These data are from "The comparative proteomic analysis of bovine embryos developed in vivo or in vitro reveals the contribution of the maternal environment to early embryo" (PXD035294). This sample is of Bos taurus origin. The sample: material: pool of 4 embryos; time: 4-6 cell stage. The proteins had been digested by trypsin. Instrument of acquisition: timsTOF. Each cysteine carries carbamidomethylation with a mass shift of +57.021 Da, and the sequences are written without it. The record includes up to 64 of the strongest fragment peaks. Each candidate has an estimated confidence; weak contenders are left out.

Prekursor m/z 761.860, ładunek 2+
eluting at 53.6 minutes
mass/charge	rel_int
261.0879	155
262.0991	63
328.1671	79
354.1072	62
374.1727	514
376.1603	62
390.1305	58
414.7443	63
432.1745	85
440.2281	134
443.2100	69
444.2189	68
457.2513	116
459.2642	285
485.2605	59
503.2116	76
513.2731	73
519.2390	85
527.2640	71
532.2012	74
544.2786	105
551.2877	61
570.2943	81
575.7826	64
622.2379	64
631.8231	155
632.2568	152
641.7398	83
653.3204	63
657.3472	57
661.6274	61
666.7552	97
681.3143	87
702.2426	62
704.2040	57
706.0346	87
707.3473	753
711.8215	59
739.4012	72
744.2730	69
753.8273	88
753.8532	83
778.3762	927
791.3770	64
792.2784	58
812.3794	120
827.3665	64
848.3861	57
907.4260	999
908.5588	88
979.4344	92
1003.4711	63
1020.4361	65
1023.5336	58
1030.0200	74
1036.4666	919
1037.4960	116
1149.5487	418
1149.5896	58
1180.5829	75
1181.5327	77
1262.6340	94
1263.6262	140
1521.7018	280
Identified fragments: 261.0879: b2; 374.1727: b3; 440.2281: y4-NH3; 443.2100: internal-IEEA; 457.2513: y4; 485.2605: internal-ELIE; 527.2640: y5-NH3; 544.2786: y5; 631.8231: y11(2+); 707.3473: y6; 778.3762: y7; 907.4260: y8; 979.4344: b8; 1036.4666: y9; 1149.5487: y10; 1262.6340: y11
Ranked matches: {"MELIEEAYSNPAR": "99%"}
PTMs: none
Bonds covered: 8 of 12
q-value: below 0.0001
Source protein: Poly(ADP-ribose) polymerase family member 12 (PARP12, E1B7S1)
Protein's organism: Bos taurus
Neutral mass: 1521.705 Da
Stretches of unproven order: M1-E2, N10-R13